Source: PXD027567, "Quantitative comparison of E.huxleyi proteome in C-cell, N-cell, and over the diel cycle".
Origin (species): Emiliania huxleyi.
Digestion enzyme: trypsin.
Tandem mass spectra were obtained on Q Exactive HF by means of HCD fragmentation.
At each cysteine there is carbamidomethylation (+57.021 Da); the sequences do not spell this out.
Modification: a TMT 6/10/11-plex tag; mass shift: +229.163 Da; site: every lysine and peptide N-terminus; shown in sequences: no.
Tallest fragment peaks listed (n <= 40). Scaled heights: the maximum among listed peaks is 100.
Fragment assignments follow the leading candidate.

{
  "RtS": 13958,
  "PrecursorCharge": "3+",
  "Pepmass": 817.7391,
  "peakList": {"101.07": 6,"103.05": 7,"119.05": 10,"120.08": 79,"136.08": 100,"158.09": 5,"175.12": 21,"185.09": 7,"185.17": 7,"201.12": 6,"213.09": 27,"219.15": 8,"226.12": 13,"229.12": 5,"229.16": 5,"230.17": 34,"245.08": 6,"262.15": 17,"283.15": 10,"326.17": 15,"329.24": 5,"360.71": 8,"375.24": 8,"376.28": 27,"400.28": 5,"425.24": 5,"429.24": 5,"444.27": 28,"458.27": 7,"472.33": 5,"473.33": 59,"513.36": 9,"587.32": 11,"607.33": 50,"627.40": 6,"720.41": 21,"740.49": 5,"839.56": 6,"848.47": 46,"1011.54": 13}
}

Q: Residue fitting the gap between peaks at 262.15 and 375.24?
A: The peaks are 113.09 apart, matching leucine or isoleucine (L/I) with residue mass 113.08.

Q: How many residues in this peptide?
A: 18 residues in total.

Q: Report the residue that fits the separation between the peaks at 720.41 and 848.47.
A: The distance between the peaks is 128.06, which fits the residue mass of glutamine (Q), 128.06.

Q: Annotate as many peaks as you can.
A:
m/z 175.12: y1 +R
m/z 262.15: y2 +S
m/z 375.24: y3 +L
m/z 329.24: b1 +V
m/z 444.27: b2 +D
m/z 607.33: b3 +Y
m/z 720.41: b4 +I
m/z 848.47: b5 +Q
m/z 1011.54: b6 +Y
m/z 158.09: y1-NH3
m/z 458.27: y4-CH4SO
m/z 587.32: y5-CH4SO
m/z 201.12: int(LS)
m/z 229.12: int(LD)
m/z 245.08: int(DE)
m/z 101.07: imm Q
m/z 120.08: imm F
m/z 136.08: imm Y
m/z 230.17: tag ion

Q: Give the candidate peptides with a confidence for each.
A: VDYIQYFVLDEADEM[Oxidation]LSR
Assignment confidence: 0.99

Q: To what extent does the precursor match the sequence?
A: The deviation from the calculated m/z of 817.7366 is +3.1 ppm.

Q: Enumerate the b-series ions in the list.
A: b1, b2, b3, b4, b5 and b6.